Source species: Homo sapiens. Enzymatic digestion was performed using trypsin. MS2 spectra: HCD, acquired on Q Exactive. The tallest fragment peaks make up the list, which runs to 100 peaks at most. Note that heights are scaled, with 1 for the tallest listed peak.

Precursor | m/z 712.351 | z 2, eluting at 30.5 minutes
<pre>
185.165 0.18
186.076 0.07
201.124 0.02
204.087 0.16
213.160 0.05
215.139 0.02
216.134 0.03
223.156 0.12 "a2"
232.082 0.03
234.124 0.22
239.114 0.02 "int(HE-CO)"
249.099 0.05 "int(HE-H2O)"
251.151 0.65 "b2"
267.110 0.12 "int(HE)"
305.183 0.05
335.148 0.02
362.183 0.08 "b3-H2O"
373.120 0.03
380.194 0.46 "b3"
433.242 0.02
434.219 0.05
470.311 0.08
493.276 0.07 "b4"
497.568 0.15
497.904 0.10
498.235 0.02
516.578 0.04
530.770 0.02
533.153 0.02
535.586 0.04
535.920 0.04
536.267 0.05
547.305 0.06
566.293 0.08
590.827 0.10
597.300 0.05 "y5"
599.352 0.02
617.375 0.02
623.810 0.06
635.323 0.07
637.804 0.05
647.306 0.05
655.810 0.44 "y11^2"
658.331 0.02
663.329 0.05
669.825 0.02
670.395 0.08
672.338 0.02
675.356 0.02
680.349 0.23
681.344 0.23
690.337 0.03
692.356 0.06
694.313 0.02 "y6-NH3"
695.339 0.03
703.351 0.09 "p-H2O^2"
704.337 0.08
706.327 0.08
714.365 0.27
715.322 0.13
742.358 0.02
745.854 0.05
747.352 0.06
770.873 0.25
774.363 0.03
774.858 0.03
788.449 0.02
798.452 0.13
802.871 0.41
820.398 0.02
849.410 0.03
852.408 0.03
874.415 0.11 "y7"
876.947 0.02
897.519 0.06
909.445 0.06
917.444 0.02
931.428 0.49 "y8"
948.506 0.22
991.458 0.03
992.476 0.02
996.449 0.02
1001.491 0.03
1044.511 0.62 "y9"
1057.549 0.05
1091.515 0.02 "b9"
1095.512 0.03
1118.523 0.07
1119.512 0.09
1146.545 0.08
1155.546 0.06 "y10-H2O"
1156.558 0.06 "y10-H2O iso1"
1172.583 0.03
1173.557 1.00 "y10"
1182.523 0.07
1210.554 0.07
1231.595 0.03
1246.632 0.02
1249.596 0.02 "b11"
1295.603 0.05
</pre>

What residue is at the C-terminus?
Arginine (R)

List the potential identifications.
1) IHELGYNTYASR (prob. 99%)

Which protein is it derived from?
Fibroblast growth factor 3 (FGF3, P11487), residues 121 to 132.

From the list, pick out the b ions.
b2, b3, b4, b9 and b11.

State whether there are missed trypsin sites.
Missed sites: 0.

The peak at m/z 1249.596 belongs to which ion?
The signal at m/z 1249.596 corresponds to b11, namely the first 11 residues (IHELGYNTYAS), charge 1+.